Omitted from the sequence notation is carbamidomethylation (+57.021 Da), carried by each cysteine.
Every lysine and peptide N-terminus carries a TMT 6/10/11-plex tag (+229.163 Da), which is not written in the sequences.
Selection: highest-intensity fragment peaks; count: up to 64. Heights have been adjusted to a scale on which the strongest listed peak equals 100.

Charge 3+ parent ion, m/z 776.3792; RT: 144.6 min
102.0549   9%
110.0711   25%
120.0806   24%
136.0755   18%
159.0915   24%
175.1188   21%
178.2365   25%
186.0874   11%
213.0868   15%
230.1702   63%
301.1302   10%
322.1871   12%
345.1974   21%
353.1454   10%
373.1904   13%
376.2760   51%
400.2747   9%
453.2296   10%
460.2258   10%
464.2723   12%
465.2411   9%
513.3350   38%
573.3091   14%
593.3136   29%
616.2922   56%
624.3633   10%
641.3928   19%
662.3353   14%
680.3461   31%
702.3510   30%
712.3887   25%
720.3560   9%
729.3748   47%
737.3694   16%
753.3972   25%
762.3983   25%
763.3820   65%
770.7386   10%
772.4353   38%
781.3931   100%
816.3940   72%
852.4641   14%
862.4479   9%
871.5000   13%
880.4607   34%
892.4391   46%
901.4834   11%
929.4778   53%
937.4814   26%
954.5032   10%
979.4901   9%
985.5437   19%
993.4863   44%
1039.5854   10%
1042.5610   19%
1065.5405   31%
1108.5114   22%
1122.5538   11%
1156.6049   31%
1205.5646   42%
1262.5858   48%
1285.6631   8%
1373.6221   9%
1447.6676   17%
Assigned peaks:
- 102.0549: immonium E
- 120.0806: immonium F
- 136.0755: immonium Y
- 175.1188: y_1
- 186.0874: int. GQ
- 213.0868: int. PD
- 230.1702: whole tag
- 322.1871: y_2
- 453.2296: y_3
- 464.2723: b_2
- 593.3136: b_3
- 616.2922: y_4
- 662.3353: b_4-H2O
- 680.3461: b_4
- 729.3748: y_5
- 753.3972: a_5
- 763.3820: b_5-H2O
- 781.3931: b_5
- 852.4641: a_6
- 862.4479: b_6-H2O
- 880.4607: b_6
- 892.4391: y_6
- 937.4814: b_7
- 993.4863: y_7
- 1065.5405: b_8
- 1108.5114: y_8
- 1122.5538: b_9
- 1205.5646: y_9
- 1262.5858: y_10
- 1373.6221: y_11-NH3
- 1447.6676: y_12
Call: SFESTVGQGPDTYIYMFR
Estimated confidence: 99%
Chemical formula: C103[13C]4H156N23[15N]O32S | Mass error: +0.6 ppm | Share of listed intensity explained: 57% | Bonds covered: 16 of 17 | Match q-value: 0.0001 | From protein: MRH domain-containing protein (M6PR, A0ABI7ZR65) | Protein positions: 136-153 | Taxon: Felis catus | Observed mass: 2326.116 Da

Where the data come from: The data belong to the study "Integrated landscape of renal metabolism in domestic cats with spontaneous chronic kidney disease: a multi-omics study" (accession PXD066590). The sample was prepared from Felis catus. Conditions of this sample: material: kidney medulla. Enzyme: trypsin. Instrument | Orbitrap Fusion Lumos.